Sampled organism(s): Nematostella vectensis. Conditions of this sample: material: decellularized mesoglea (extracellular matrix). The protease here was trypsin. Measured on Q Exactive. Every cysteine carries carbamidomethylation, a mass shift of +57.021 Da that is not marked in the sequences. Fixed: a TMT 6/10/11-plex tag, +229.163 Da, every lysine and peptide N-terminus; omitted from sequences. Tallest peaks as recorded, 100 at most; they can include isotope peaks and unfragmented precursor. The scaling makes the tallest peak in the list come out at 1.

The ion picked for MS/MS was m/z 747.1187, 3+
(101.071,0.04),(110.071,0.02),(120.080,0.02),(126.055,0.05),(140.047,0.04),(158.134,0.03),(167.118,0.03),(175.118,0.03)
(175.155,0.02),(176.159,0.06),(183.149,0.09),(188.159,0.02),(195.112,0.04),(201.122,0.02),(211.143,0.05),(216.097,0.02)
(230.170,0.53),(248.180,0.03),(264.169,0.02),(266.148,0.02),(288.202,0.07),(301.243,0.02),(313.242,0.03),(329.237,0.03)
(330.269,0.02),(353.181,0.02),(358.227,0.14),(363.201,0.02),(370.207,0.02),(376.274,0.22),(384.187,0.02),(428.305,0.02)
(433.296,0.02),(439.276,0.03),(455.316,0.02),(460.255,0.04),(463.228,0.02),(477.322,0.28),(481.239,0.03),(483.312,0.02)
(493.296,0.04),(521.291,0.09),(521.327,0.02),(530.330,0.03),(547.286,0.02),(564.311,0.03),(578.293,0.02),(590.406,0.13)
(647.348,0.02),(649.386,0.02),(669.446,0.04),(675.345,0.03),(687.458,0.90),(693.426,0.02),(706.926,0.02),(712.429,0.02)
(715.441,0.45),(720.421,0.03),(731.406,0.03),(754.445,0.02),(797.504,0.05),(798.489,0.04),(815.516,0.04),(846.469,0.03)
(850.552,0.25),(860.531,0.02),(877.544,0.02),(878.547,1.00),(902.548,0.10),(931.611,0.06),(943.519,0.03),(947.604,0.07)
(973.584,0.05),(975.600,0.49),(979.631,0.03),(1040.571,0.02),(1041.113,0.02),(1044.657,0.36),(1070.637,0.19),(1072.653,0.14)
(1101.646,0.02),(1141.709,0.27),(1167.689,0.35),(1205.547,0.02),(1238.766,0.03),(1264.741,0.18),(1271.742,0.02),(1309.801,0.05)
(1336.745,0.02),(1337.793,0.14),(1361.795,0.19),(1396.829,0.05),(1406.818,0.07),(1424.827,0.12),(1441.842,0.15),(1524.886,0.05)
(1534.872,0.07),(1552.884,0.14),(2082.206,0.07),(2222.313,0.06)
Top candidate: QYKPPPPASQPLTK 99%
Modified residues: only the fixed ones
Molecular formula: C96[13C]12H174N21[15N]3O26
Calculated monoisotopic mass: 2238.3345 Da
Matched intensity: 76%
Bonds covered: 13 of 13
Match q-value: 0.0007
Source protein: Ig-like domain-containing protein (NEMVEDRAFT_v1g240549, A7RTE3)
Neutral mass: 2238.334 Da
Order not shown by the fragments: none
Ions assigned: 376.274 y1 | 477.322 y2 | 590.406 y3 | 687.458 y4 | 815.516 y5 | 902.548 y6 | 973.584 y7 | 1070.637 y8 | 1167.689 y9 | 1264.741 y10 | 1361.795 y11 | 358.227 b1 | 521.291 b2 | 878.547 b3 | 975.600 b4 | 1072.653 b5 | 1337.793 b8 | 1424.827 b9 | 1552.884 b10 | 669.446 y4-H2O | 797.504 y5-H2O | 798.489 y5-NH3 | 860.531 b3-H2O | 1406.818 b9-H2O | 1534.872 b10-H2O | 493.296 a2 | 850.552 a3 | 947.604 a4 | 1044.657 a5 | 1309.801 a8 | 1396.829 a9 | 1524.886 a10 | 167.118 PP-CO internal | 183.149 PL-CO internal | 195.112 PP internal | 211.143 PL internal | 216.097 SQ internal | 266.148 PPA internal | 353.181 PPAS internal | 363.201 PPPA internal | 384.187 PASQ internal | 455.316 KP internal | 460.255 PPPPA internal | 481.239 PPASQ internal | 521.327 YK internal | 547.286 PPPPAS internal | 578.293 PPPASQ internal | 101.071 Imm-Q | 230.170 intact tag